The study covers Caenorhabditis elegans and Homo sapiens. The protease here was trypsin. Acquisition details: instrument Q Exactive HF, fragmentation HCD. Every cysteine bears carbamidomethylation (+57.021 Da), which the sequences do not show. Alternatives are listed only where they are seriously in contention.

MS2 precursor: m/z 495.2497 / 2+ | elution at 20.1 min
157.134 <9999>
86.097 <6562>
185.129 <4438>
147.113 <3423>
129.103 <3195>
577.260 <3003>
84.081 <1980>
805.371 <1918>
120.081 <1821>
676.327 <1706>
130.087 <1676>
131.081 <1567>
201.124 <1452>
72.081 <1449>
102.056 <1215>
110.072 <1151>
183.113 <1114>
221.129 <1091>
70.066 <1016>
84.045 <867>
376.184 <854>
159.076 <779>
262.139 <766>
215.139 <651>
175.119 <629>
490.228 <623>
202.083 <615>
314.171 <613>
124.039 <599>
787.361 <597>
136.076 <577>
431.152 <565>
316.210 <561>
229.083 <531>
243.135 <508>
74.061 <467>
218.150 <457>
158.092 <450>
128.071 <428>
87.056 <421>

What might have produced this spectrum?
ALEVSNNDK (very strong)

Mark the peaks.
a2 = 157.134, imm L/I = 86.097, b2 = 185.129, y1 = 147.113, y1-H2O = 129.103, y5 = 577.260, imm K-NH3 = 84.081, y7 = 805.371, y6 = 676.327, y1-NH3 = 130.087, imm V = 72.081, imm E = 102.056, imm E-H2O = 84.045, y3 = 376.184, y2 = 262.139, internal LE-CO = 215.139, y4 = 490.228, internal SN = 202.083, b3 = 314.171, y7-H2O = 787.361, internal SNND = 431.152, internal LE = 243.135, imm N = 87.056